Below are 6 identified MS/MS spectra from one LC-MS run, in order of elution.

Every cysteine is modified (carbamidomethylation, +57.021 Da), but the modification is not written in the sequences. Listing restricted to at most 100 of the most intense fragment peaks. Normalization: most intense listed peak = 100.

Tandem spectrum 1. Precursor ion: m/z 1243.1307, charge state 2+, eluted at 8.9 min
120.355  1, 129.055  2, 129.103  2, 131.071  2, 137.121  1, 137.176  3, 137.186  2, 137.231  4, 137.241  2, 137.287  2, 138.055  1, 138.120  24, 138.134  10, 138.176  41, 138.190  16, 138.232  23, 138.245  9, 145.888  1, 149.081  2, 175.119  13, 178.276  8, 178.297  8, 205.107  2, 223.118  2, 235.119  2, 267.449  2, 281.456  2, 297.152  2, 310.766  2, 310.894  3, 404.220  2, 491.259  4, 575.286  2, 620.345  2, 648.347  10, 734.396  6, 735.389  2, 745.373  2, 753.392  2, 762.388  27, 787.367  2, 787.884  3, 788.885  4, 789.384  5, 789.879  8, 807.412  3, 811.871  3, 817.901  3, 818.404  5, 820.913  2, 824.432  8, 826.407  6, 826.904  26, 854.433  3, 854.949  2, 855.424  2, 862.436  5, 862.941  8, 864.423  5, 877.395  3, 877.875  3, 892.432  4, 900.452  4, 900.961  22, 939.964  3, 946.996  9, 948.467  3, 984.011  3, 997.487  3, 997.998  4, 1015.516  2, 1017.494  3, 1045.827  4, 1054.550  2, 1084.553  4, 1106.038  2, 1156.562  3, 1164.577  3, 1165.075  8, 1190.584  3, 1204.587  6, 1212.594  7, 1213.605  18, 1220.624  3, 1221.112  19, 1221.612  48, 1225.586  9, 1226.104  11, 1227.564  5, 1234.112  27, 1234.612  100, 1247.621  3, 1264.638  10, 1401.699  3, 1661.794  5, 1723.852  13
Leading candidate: YTAGVRNPPQHPNTQPHVSTQR
P(correct): 90%
Calculated monoisotopic mass: 2484.2371 Da
Intensity explained: 43%
Source protein: Polyadenylate-binding protein (Pabpc6, Q9D4E6)
Precursor neutral mass: 2484.247 Da
Order not fixed by the main ion series: Y1-R6, P8-Q10, P12-Q15, P16-H17, T20-Q21
Fragment annotation: 175.119 is y1, 235.119 is internal-HP, 404.220 is y3, 491.259 is y4, 648.347 is b6, 734.396 is a7, 762.388 is b7, 807.412 is y7-17, 824.432 is y7, 862.436 is y15^2, 862.941 is y15^2 M+1, 939.964 is b17-17^2, 948.467 is b17^2, 997.998 is b18^2, 1084.553 is b10, 1204.587 is b11-17, 1221.612 is b11, 1234.112 is prec-18^2, 1234.612 is prec-17^2, 1247.621 is y11-17, 1264.638 is y11, 1401.699 is y12, 1661.794 is b15, 1723.852 is y15

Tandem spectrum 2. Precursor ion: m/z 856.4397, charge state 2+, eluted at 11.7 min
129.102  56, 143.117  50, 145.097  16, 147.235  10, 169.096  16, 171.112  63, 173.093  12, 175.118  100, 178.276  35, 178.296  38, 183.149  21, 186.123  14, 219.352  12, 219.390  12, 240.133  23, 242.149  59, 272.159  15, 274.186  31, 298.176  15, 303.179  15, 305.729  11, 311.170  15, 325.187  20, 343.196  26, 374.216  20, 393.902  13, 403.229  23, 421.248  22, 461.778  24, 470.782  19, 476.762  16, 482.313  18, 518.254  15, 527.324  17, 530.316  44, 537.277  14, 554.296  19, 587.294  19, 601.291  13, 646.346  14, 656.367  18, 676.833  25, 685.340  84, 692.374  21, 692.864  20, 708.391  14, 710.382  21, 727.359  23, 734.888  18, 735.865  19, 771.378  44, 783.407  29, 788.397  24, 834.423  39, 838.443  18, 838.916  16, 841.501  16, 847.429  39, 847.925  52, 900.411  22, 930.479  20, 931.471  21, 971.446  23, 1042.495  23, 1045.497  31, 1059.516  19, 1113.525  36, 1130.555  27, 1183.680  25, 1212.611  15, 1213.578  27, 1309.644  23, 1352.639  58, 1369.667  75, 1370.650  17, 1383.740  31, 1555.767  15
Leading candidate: AVATPAAAAAEEERQAR
P(correct): 99%
Calculated monoisotopic mass: 1710.8649 Da
Intensity explained: 53%
Source protein: Large neutral amino acids transporter small subunit 1 (Slc7a5, Q9Z127)
Precursor neutral mass: 1710.865 Da
Order not fixed by the main ion series: A1-V2, P5-A6, A9-E11, Q15-A16
Fragment annotation: 143.117 is a2, 145.097 is internal-AT-28, 169.096 is internal-PA, 171.112 is b2, 173.093 is internal-AT, 175.118 is y1, 240.133 is internal-PAA, 242.149 is b3, 272.159 is internal-VAT, 311.170 is internal-PAAA, 325.187 is b4-18, 343.196 is b4, 374.216 is y3, 530.316 is y4, 601.291 is y11^2, 676.833 is y13-17^2, 685.340 is y13^2, 727.359 is y14-17^2, 735.865 is y14^2, 771.378 is y15^2, 788.397 is y6, 847.429 is prec-18^2, 847.925 is prec-17^2, 900.411 is y7-17, 971.446 is y8-17, 1042.495 is y9-17, 1059.516 is y9, 1113.525 is y10-17, 1130.555 is y10, 1352.639 is y13-17, 1369.667 is y13

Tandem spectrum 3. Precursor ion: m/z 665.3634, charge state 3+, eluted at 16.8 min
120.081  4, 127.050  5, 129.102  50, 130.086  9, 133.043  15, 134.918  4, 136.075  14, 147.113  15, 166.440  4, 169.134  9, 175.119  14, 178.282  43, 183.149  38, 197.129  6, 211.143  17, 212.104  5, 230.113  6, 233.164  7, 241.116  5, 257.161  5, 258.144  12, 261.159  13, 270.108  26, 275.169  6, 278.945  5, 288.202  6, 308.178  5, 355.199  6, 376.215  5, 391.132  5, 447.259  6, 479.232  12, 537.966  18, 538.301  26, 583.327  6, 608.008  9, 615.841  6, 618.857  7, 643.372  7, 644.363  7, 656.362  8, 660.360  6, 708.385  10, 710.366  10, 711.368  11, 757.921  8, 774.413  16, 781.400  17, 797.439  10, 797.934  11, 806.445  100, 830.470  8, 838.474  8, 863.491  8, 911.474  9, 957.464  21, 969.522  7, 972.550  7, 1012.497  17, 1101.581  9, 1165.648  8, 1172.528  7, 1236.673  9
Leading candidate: GDPLPVKDRIEMPVATQK
P(correct): 99%
Calculated monoisotopic mass: 1993.0666 Da
Intensity explained: 38%
Source protein: Ropporin-1-like protein (Ropn1l, Q9EQ00)
Precursor neutral mass: 1993.068 Da
Order not fixed by the main ion series: G1-D2, K7-E11, P13-V14
Fragment annotation: 129.102 is y1-18, 130.086 is y1-17, 147.113 is y1, 257.161 is y2-18, 258.144 is y2-17, 270.108 is b3, 275.169 is y2, 376.215 is y3, 447.259 is y4, 608.008 is y16^3, 643.372 is y6, 708.385 is y12^2, 757.921 is y13^2, 774.413 is y7, 797.439 is y14-18^2, 797.934 is y14-17^2, 806.445 is y14^2

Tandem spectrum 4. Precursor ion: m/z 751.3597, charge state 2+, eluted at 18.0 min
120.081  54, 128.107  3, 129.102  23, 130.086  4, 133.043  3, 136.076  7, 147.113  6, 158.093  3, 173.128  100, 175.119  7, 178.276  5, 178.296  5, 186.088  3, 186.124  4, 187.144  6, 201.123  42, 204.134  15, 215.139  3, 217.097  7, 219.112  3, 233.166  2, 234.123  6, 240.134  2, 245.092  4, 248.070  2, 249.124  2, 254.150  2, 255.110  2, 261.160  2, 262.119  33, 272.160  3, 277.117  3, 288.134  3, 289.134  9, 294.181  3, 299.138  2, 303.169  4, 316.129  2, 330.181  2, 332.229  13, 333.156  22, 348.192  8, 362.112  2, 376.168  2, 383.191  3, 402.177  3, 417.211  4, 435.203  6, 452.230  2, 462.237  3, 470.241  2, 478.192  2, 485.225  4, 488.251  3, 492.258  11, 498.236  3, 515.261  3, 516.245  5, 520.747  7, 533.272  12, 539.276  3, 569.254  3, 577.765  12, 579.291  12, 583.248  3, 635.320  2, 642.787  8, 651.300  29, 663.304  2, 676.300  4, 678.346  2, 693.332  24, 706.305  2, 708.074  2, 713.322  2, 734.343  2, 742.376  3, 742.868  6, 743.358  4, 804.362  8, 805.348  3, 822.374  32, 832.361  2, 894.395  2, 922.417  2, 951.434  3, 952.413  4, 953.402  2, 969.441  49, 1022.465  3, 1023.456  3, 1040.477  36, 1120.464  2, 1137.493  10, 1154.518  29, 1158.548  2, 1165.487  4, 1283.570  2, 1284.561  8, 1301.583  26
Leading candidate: SIFNAFENSCKGK
P(correct): 99%
Calculated monoisotopic mass: 1500.7031 Da
Intensity explained: 83%
Source protein: Tudor domain-containing protein 6 (Tdrd6, P61407)
Precursor neutral mass: 1500.705 Da
Order not fixed by the main ion series: S1-I2
Fragment annotation: 120.081 is immonium F, 129.102 is y1-18, 130.086 is y1-17, 133.043 is immonium C(cam), 147.113 is y1, 158.093 is internal-NA-28, 173.128 is a2, 186.088 is internal-NA, 186.124 is y2-18, 201.123 is b2, 204.134 is y2, 219.112 is internal-AF, 233.166 is internal-IF-28, 234.123 is internal-FN-28, 248.070 is internal-SC, 249.124 is internal-FE-28, 261.160 is internal-IF, 262.119 is internal-FN, 277.117 is internal-FE, 289.134 is internal-CK, 330.181 is b3-18, 332.229 is y3, 333.156 is internal-FNA, 348.192 is b3, 362.112 is internal-NSC, 462.237 is b4, 478.192 is internal-FENS, 485.225 is y8^2, 492.258 is y4, 515.261 is b5-18, 516.245 is b5-17, 520.747 is y9^2, 533.272 is b5, 569.254 is y10-17^2, 577.765 is y10^2, 579.291 is y5, 642.787 is y11-17^2, 651.300 is y11^2, 663.304 is b6-17, 676.300 is y6-17, 693.332 is y6, 804.362 is y7-18, 805.348 is y7-17, 822.374 is y7, 951.434 is y8-18, 952.413 is y8-17, 969.441 is y8, 1022.465 is y9-18, 1023.456 is y9-17, 1040.477 is y9, 1137.493 is y10-17, 1154.518 is y10, 1283.570 is y11-18, 1284.561 is y11-17, 1301.583 is y11

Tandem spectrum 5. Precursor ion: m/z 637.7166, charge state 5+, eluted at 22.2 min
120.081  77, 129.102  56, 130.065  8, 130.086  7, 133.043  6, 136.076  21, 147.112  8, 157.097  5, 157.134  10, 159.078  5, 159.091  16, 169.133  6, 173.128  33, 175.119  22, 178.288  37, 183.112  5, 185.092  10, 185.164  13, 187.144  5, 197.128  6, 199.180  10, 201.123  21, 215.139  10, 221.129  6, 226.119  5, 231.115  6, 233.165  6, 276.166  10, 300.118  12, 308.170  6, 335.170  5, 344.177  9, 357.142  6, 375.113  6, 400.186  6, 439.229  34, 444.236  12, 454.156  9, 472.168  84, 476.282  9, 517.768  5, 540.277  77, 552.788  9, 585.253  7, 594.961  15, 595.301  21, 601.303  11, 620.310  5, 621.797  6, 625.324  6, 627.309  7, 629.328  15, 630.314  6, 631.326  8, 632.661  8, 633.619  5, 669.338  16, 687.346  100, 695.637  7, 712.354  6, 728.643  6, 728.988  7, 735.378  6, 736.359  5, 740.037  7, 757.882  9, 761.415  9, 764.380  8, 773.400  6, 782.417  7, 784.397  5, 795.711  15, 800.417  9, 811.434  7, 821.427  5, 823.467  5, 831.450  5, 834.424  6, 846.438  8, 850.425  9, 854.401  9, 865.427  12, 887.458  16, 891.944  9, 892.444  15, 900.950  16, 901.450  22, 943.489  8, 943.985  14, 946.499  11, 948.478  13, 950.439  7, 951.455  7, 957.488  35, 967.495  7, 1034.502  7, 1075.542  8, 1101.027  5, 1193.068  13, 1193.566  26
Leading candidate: ALKYCAGWADKIHGQTIPSDGDIFTYTR
P(correct): 90%
Calculated monoisotopic mass: 3183.5448 Da
Intensity explained: 56%
Source protein: Aldehyde dehydrogenase 1A1 (Aldh1a1, P24549)
Precursor neutral mass: 3183.547 Da
Order not fixed by the main ion series: A1-Y4, C5-G7, W8-H13, G14-Q15, P18-D22
Fragment annotation: 120.081 is immonium F, 133.043 is immonium C(cam), 136.076 is immonium Y, 157.097 is internal-PS-28, 157.134 is a2, 159.091 is immonium W, 175.119 is y1, 185.092 is internal-PS, 187.144 is internal-TI-28, 197.128 is internal-TI-18, 215.139 is internal-TI, 276.166 is y2, 300.118 is internal-PSD, 308.170 is internal-IHG, 335.170 is y5-18^2, 344.177 is y5^2, 357.142 is internal-PSDG, 375.113 is internal-SDGD, 439.229 is y3, 472.168 is internal-PSDGD, 476.282 is b4, 540.277 is y4, 585.253 is internal-PSDGDI, 669.338 is y5-18, 687.346 is y5, 757.882 is b13^2, 764.380 is b7, 782.417 is y6-18, 795.711 is b22^3, 850.425 is b15^2, 891.944 is b16-18^2, 892.444 is b16-18^2 M+1, 900.950 is b16^2, 901.450 is b16^2 M+1, 948.478 is b17-18^2, 957.488 is b17^2, 1193.068 is b22^2, 1193.566 is b22^2 M+1

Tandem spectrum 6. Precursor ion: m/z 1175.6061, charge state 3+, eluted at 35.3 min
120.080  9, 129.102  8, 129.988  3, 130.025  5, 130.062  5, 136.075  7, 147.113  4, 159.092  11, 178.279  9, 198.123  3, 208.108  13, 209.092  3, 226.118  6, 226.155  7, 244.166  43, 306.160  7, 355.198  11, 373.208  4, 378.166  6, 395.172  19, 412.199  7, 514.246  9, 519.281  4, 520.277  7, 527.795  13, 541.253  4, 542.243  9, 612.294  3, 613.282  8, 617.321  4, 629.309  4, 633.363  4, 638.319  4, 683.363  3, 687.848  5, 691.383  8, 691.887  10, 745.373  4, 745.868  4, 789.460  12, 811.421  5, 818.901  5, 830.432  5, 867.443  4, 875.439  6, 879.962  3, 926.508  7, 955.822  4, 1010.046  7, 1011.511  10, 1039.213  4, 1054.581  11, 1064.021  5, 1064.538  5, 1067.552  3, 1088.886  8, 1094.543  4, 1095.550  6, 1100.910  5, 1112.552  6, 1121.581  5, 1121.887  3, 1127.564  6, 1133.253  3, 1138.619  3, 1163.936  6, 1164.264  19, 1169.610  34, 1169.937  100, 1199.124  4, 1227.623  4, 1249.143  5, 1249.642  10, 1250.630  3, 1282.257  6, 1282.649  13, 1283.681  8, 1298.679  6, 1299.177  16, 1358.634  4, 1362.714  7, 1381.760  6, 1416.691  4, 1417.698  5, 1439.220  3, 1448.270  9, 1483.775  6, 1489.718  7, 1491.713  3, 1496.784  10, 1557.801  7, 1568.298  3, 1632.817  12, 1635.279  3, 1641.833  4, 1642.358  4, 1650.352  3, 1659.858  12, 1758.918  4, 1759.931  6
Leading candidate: QPWFAGNKVTYVDFLVYDVLDQHRIFEPK
P(correct): 99%
Calculated monoisotopic mass: 3523.7929 Da
Intensity explained: 72%
Source protein: Glutathione S-transferase Mu 2 (Gstm2, P15626)
Precursor neutral mass: 3523.796 Da
Order not fixed by the main ion series: Q1-P2, G6-N7, T10-V12, F14-L15, V19-L20, Q22-H23
Fragment annotation: 120.080 is immonium F, 129.102 is y1-18, 136.075 is immonium Y, 147.113 is y1, 159.092 is immonium W, 198.123 is a2, 208.108 is b2-18, 209.092 is b2-17, 226.118 is b2, 226.155 is y2-18, 244.166 is y2, 355.198 is y3-18, 373.208 is y3, 378.166 is internal-YVD, 395.172 is b3-17, 412.199 is b3, 519.281 is y8-17^2, 520.277 is y4, 527.795 is y8^2, 541.253 is b4-18, 542.243 is b4-17, 612.294 is b5-18, 613.282 is b5-17, 633.363 is y5, 638.319 is b11-17^2, 687.848 is b12-17^2, 691.383 is y11^2, 691.887 is y11^2 M+1, 789.460 is y6, 818.901 is b14-17^2, 830.432 is y13^2, 875.439 is b15-17^2, 879.962 is y14^2, 1010.046 is y16^2, 1011.511 is b9-17, 1054.581 is y8, 1064.021 is b18-17^2, 1067.552 is y17^2, 1112.552 is b10-17, 1169.610 is y9, 1169.937 is prec-17^3, 1249.143 is y20^2, 1249.642 is y20^2 M+1, 1298.679 is y21^2, 1299.177 is y21^2 M+1, 1362.714 is y22^2, 1381.760 is y11, 1448.270 is y24^2, 1483.775 is y25^2, 1489.718 is b13-17, 1496.784 is y12, 1568.298 is b26-17^2, 1632.817 is b27-17^2, 1641.833 is y13-18, 1650.352 is y27^2, 1659.858 is y13, 1758.918 is y14, 1759.931 is y14 M+1

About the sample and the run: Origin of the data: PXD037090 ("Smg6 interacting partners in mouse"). This one is from Mus musculus. Conditions of this sample: material: chromatoid body from testis; genotype: Smg6 germ-cell conditional knockout (Ngn3-Cre); extract: DDX4 immunoprecipitation (chromatoid body isolation). Digestion protease: trypsin. The spectra come from LTQ Orbitrap Elite, and fragmentation was by HCD.